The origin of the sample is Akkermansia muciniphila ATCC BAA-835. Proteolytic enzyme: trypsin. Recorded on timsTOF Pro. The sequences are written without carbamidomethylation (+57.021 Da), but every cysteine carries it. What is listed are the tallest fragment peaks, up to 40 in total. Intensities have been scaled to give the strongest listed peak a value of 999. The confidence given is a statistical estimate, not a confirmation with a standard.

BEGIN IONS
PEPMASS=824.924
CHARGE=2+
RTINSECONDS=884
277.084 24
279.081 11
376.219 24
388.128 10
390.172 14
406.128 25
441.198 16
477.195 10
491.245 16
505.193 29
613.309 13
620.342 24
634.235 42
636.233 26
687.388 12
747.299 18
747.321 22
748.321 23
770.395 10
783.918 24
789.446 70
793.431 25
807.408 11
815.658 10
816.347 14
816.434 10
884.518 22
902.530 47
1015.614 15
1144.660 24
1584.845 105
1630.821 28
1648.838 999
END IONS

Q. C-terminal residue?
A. Residue: lysine (K).

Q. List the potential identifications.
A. M[Oxidation]EEVEIIGIKDTQK
Match confidence: secure

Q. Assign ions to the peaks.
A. 376.22: y3 +TQK, 491.25: y4 +D, 789.45: y7 +GIK, 902.53: y8 +I, 1015.61: y9 +I, 1144.66: y10 +E, 277.08: b2 +M[Oxidation]E, 406.13: b3 +E, 505.19: b4 +V, 634.24: b5 +E, 747.32: b6 +I, 884.52: y8-H2O, 441.20: b4-CH4SO, 1648.84: prec

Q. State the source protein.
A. Elongation factor Tu (tuf, B2UQY9), residues 240 to 253.

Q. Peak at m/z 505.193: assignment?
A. The signal at m/z 505.193 corresponds to b4, namely the first 4 residues (MEEV), charge 1+.

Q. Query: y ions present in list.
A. y3, y4, y7, y8, y9 and y10.